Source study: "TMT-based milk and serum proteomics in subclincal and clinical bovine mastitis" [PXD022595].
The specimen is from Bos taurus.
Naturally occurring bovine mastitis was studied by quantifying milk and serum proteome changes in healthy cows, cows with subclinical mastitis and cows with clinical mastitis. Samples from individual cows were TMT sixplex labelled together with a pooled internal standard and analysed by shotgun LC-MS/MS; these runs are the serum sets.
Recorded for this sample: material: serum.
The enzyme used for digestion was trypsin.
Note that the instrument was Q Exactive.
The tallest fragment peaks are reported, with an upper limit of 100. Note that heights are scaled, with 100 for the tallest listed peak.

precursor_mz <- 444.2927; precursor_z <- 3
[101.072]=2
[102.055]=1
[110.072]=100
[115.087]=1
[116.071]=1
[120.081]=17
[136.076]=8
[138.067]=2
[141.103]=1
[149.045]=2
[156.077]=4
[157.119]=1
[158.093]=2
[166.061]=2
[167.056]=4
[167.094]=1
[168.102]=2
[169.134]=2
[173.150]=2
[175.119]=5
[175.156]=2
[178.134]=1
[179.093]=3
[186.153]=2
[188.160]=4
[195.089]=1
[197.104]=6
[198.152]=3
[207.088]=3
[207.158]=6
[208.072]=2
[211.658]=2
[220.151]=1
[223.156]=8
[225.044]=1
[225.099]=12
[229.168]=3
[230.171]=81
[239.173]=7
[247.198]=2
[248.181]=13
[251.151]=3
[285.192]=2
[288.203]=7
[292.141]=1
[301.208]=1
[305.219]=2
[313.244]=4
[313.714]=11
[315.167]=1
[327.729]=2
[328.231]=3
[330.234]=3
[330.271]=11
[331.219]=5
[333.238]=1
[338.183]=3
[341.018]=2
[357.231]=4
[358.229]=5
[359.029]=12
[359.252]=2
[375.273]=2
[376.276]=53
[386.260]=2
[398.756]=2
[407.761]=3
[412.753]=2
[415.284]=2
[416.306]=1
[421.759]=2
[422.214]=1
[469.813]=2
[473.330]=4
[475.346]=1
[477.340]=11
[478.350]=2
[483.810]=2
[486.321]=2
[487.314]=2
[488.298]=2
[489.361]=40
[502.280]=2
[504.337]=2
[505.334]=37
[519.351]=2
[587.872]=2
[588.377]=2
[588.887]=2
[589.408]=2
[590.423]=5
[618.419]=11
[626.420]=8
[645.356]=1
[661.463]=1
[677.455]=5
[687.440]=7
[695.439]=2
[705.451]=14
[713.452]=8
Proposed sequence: K(+229.16)FISHIK(+229.16) (probable, 85%) / something unlisted (unlikely, 15%)
Elemental formula: C58[13C]8H109N13[15N]2O13
Error: +1.8 ppm
Bond coverage: 5 of 6
Source protein: Complement C3 (C3, Q2UVX4)
Position in protein: 1581-1587
Residues whose order the peaks leave open: K1-F2
Ions assigned: 110.072 (H immonium) | 230.171 (intact tag) | 376.276 (y1) | 489.361 (y2) | 505.334 (b2) | 120.081 (F immonium) | 705.451 (b4) | 225.099 (internal SH) | 313.714 (y3(2+)) | 618.419 (b3) | 477.340 (a2) | 330.271 (a1) | 713.452 (y4) | 626.420 (y3) | 223.156 (internal HI-CO) | 687.440 (b4-H2O) | 197.104 (internal SH-CO) | 590.423 (a3) | 677.455 (a4) | 357.231 (y4(2+)) | 251.151 (internal HI) | 338.183 (internal ISH) | 207.088 (internal SH-H2O) | 695.439 (y4-H2O) | 421.759 (b5(2+)) | 359.252 (y1-NH3) | 412.753 (b5-H2O(2+))